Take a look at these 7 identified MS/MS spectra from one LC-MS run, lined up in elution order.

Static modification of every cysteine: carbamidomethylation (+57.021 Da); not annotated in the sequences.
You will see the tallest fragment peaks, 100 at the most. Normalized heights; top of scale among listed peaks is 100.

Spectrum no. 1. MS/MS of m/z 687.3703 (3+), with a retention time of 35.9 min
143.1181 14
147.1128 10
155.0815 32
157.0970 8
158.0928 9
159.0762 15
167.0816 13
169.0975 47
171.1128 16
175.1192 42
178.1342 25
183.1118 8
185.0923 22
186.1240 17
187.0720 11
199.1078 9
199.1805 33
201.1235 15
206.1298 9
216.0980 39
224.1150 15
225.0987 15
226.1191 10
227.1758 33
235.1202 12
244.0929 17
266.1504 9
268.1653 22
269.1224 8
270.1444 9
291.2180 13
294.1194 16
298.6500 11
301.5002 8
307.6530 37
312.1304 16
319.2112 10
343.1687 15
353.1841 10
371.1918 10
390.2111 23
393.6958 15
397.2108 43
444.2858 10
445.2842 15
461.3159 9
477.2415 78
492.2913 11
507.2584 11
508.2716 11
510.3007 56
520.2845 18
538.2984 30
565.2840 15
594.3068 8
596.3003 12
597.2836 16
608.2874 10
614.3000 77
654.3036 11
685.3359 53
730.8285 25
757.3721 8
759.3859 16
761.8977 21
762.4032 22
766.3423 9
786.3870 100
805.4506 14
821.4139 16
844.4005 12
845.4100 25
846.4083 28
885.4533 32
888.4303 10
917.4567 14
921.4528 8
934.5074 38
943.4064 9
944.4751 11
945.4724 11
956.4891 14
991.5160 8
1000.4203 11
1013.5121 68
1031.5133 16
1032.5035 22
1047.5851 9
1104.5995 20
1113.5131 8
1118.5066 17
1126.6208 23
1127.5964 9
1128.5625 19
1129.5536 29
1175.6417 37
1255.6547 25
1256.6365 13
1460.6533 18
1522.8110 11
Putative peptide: LLSSHPAVEIGAVTAHSSAGR
Confidence: 99%
Ions assigned:
- 175.1192: y1
- 390.2111: y4
- 477.2415: y5
- 614.3000: y6
- 307.6530: y6^2
- 685.3359: y7
- 343.1687: y7^2
- 786.3870: y8
- 393.6958: y8^2
- 885.4533: y9
- 956.4891: y10
- 1013.5121: y11
- 507.2584: y11^2
- 1255.6547: y13
- 1522.8110: y16
- 761.8977: y16^2
- 917.4567: y19^2
- 227.1758: b2
- 538.2984: b5
- 805.4506: b8
- 934.5074: b9
- 1047.5851: b10
- 1104.5995: b11
- 1175.6417: b12
- 158.0928: y1-NH3
- 298.6500: y6-H2O^2
- 821.4139: y17-H2O^2
- 520.2845: b5-H2O
- 199.1805: a2
- 510.3007: a5
- 143.1181: int AV-CO
- 159.0762: int SA
- 169.0975: int PA
- 171.1128: int AV
- 183.1118: int LS-H2O
- 201.1235: int LS
- 216.0980: int SAG
- 225.0987: int SH
- 235.1202: int HP
- 268.1653: int PAV
- 294.1194: int SSH-H2O
- 312.1304: int SSH
- 371.1918: int EIGA
- 397.2108: int PAVE
- 762.4032: y16^2+i

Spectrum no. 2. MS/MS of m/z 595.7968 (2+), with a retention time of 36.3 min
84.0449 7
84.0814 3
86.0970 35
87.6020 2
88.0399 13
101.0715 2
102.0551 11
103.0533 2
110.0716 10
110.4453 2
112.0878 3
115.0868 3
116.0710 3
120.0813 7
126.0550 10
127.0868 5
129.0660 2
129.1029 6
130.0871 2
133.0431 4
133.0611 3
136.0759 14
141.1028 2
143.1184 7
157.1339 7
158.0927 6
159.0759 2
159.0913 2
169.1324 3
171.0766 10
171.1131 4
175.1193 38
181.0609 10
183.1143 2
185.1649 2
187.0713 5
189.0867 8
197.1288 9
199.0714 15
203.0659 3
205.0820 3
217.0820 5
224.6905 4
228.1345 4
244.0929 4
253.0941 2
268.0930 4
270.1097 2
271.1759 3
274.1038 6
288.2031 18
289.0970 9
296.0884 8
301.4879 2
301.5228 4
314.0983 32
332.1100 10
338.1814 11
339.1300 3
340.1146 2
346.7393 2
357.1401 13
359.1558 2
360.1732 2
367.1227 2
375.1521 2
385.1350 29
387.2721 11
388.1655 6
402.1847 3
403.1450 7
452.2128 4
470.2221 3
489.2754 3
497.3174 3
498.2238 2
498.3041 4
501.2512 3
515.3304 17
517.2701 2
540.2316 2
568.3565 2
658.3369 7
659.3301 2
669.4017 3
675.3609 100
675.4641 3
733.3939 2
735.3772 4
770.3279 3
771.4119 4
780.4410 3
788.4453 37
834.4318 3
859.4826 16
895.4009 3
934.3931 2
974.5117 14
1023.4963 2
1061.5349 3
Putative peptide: ESDAICQVIR
Confidence: 99%
Ions assigned:
- 175.1193: y1
- 288.2031: y2
- 387.2721: y3
- 515.3304: y4
- 675.3609: y5
- 338.1814: y5^2
- 788.4453: y6
- 859.4826: y7
- 974.5117: y8
- 1061.5349: y9
- 217.0820: b2
- 332.1100: b3
- 403.1450: b4
- 158.0927: y1-NH3
- 271.1759: y2-NH3
- 497.3174: y4-H2O
- 498.3041: y4-NH3
- 658.3369: y5-NH3
- 771.4119: y6-NH3
- 199.0714: b2-H2O
- 314.0983: b3-H2O
- 385.1350: b4-H2O
- 498.2238: b5-H2O
- 102.0551: a1
- 189.0867: a2
- 375.1521: a4
- 159.0759: int DA-CO
- 187.0713: int DA
- 203.0659: int SD
- 228.1345: int QV
- 274.1038: int SDA
- 289.0970: int CQ
- 388.1655: int CQV
- 501.2512: int ICQV
- 84.0449: Imm-E-H2O
- 86.0970: Imm-L/I
- 88.0399: Imm-D
- 101.0715: Imm-Q
- 112.0878: Imm-R-NH3
- 133.0431: Imm-C(cam)

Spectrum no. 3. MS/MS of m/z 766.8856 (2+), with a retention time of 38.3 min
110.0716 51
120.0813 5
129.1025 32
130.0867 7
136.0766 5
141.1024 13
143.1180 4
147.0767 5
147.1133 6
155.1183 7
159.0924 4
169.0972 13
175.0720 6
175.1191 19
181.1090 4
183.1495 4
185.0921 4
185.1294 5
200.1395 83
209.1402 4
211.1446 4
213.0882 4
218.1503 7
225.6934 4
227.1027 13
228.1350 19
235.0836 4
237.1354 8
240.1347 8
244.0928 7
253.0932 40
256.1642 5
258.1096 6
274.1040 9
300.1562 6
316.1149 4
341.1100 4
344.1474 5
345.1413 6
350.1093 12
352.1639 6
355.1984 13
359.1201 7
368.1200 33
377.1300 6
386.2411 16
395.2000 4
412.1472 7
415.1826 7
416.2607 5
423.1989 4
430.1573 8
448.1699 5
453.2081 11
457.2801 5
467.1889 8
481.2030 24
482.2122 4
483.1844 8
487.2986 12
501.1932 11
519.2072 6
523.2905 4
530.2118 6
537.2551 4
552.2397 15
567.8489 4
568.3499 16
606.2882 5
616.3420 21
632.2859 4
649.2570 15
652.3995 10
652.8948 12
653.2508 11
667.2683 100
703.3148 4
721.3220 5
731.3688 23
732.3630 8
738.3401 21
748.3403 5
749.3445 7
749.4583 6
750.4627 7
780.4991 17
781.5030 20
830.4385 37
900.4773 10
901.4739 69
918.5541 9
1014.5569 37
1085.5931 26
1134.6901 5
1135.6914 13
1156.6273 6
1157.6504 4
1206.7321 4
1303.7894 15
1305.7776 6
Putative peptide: SSSDAALAVDEAQLR
Confidence: 99%
Ions assigned:
- 175.1191: y1
- 416.2607: y3
- 487.2986: y4
- 616.3420: y5
- 731.3688: y6
- 830.4385: y7
- 901.4739: y8
- 1014.5569: y9
- 1085.5931: y10
- 1156.6273: y11
- 175.0720: b2
- 377.1300: b4
- 448.1699: b5
- 519.2072: b6
- 632.2859: b7
- 244.0928: b3-H2O
- 359.1201: b4-H2O
- 430.1573: b5-H2O
- 501.1932: b6-H2O
- 147.0767: a2
- 256.1642: int AAL
- 258.1096: int DAA
- 274.1040: int SDA
- 316.1149: int DEA
- 344.1474: int VDE
- 345.1413: int SDAA
- 415.1826: int AVDE

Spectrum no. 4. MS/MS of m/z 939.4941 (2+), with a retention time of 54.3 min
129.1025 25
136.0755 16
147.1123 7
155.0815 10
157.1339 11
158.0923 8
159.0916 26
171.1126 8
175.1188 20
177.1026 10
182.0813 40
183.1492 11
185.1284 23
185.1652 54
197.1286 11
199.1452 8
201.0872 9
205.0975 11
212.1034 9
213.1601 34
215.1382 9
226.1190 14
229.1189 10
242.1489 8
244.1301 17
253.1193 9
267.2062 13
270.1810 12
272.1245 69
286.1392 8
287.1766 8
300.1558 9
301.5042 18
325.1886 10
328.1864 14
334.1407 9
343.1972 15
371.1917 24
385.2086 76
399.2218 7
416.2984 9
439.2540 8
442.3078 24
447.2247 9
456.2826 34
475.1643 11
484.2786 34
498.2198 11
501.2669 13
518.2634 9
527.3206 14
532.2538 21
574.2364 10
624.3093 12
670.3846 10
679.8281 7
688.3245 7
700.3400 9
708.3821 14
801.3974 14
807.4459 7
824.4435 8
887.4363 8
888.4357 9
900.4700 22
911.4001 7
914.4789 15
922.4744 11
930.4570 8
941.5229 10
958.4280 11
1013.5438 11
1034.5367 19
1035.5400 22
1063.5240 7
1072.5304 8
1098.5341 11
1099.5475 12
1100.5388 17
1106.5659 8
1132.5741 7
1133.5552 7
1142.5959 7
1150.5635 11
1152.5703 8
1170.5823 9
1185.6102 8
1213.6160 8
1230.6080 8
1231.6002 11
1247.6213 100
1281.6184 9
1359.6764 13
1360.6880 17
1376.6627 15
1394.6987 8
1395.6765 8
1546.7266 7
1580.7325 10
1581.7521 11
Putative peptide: IVDGVITEEDVKVVEAY
Confidence: 99%
Ions assigned:
- 182.0813: y1
- 253.1193: y2
- 708.3821: y6
- 807.4459: y7
- 922.4744: y8
- 1281.6184: y11
- 1394.6987: y12
- 213.1601: b2
- 328.1864: b3
- 385.2086: b4
- 484.2786: b5
- 1170.5823: b11
- 1152.5703: b11-H2O
- 185.1652: a2
- 456.2826: a5
- 1142.5959: a11
- 270.1810: int GVI
- 272.1245: int VDG
- 300.1558: int VEA
- 343.1972: int DVK
- 371.1917: int VDGV
- 399.2218: int VVEA
- 475.1643: int TEED
- 136.0755: Imm-Y

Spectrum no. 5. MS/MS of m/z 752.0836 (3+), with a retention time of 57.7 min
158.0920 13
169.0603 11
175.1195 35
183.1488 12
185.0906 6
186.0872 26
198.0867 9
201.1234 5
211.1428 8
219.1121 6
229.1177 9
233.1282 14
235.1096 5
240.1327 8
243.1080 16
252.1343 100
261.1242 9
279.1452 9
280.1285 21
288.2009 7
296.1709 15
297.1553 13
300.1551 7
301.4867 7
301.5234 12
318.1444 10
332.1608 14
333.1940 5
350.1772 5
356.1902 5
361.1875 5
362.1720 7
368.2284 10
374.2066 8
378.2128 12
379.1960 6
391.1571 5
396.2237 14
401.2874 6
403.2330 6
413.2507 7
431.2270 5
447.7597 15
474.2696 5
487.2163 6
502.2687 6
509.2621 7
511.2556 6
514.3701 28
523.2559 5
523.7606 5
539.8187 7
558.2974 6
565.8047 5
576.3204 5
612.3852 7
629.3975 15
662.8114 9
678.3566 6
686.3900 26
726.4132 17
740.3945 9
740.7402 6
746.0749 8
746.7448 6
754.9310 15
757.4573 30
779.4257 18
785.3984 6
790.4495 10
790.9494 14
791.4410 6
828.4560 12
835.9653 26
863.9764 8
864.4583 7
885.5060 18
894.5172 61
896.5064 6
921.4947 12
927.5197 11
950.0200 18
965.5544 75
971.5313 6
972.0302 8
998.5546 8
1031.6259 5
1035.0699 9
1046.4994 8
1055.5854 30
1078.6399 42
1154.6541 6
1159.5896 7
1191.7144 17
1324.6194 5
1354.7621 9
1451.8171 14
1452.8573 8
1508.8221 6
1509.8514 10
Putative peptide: NAGLEVIGEPIMTSEAVVIRR
Confidence: 90%
Ions assigned:
- 175.1195: y1
- 686.3900: y12^2
- 779.4257: y14^2
- 835.9653: y15^2
- 885.5060: y16^2
- 950.0200: y17^2
- 1035.0699: y19^2
- 186.0872: b2
- 243.1080: b3
- 356.1902: b4
- 413.2507: y7-NH3^2
- 1354.7621: y12-NH3
- 169.0603: b2-NH3
- 158.0920: a2
- 746.0749: precursor-H2O^3
Probably co-isolated: TTFVGAVSEINPLR, 2+, precursor 752.41. Ions: y2 288.2009, y5 612.3852, y7 828.4560, y8 927.5197, y9 998.5546, y10 1055.5854, y11 1154.6541

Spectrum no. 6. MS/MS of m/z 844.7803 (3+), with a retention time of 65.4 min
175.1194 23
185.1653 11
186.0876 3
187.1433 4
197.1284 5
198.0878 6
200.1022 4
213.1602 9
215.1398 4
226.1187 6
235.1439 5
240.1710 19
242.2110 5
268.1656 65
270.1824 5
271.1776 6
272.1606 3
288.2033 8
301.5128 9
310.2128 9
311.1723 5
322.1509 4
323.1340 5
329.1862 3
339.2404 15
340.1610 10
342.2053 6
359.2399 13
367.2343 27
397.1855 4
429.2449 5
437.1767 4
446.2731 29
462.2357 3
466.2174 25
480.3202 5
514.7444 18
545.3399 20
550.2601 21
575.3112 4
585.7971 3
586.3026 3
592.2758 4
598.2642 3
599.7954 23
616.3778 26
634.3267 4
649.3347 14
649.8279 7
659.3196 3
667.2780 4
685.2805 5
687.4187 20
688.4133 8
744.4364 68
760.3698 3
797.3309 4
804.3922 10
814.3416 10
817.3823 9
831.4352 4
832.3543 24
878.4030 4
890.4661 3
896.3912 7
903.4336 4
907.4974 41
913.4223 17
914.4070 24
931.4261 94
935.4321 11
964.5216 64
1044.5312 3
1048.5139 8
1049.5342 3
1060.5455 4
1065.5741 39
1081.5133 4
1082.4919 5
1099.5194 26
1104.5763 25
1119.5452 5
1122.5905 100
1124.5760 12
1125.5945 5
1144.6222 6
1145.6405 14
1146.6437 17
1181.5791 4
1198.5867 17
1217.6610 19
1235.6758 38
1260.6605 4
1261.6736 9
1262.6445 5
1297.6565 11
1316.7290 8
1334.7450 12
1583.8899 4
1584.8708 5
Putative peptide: NPQGGSGSFVPAVVIGTGYGAAVSALR
Confidence: 99%
Ions assigned:
- 175.1194: y1
- 288.2033: y2
- 359.2399: y3
- 446.2731: y4
- 545.3399: y5
- 616.3778: y6
- 687.4187: y7
- 744.4364: y8
- 907.4974: y9
- 964.5216: y10
- 1065.5741: y11
- 1122.5905: y12
- 1235.6758: y13
- 1334.7450: y14
- 340.1610: b3
- 397.1855: b4
- 598.2642: b7
- 832.3543: b9
- 931.4261: b10
- 1099.5194: b12
- 1198.5867: b13
- 1297.6565: b14
- 271.1776: y2-NH3
- 429.2449: y4-NH3
- 890.4661: y9-NH3
- 1104.5763: y12-H2O
- 1217.6610: y13-H2O
- 1316.7290: y14-H2O
- 1583.8899: y17-H2O
- 1584.8708: y17-NH3
- 322.1509: b3-H2O
- 323.1340: b3-NH3
- 437.1767: b5-NH3
- 667.2780: b8-H2O
- 814.3416: b9-H2O
- 913.4223: b10-H2O
- 914.4070: b10-NH3
- 1081.5133: b12-H2O
- 1082.4919: b12-NH3
- 903.4336: a10
- 185.1653: int VI-CO
- 186.0876: int QG
- 197.1284: int VP
- 200.1022: int GAA
- 213.1602: int VI
- 226.1187: int PQ
- 268.1656: int VPA
- 270.1824: int AVV
- 272.1606: int IGT
- 367.2343: int VPAV
- 480.3202: int PAVVI

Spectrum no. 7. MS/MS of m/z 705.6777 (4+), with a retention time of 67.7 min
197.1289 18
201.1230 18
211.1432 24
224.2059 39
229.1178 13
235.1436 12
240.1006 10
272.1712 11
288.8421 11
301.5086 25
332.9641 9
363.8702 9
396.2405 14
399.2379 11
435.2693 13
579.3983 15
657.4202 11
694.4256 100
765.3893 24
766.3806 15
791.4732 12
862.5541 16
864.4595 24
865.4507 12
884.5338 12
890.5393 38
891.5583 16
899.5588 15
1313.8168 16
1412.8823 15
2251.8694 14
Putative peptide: RPVIIDPVYGSPLVTSLINKILLNGK
Confidence: 90%
Ions assigned:
- 657.4202: y6
- 899.5588: y8
- 1313.8168: y12
- 1412.8823: y13
- 579.3983: b5
- 694.4256: b6
- 791.4732: b7
- 396.2405: b7^2
- 890.5393: b8

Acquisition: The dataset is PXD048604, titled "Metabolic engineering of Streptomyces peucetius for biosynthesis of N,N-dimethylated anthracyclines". This one is from Streptomyces peucetius subsp. caesius. The industrial Streptomyces peucetius strain G001 was engineered with aclarubicin and rhodomycin pathway genes and a dnrS deletion to produce N,N-dimethylated anthracyclines. Label-free quantitative proteomics of the engineered strain MAG304, grown in E1 medium and harvested after 2, 3 or 4 days, was used to check whether the P450 DoxA is abundant enough. The protease here was trypsin. Instrument: Q Exactive HF; fragmentation: HCD.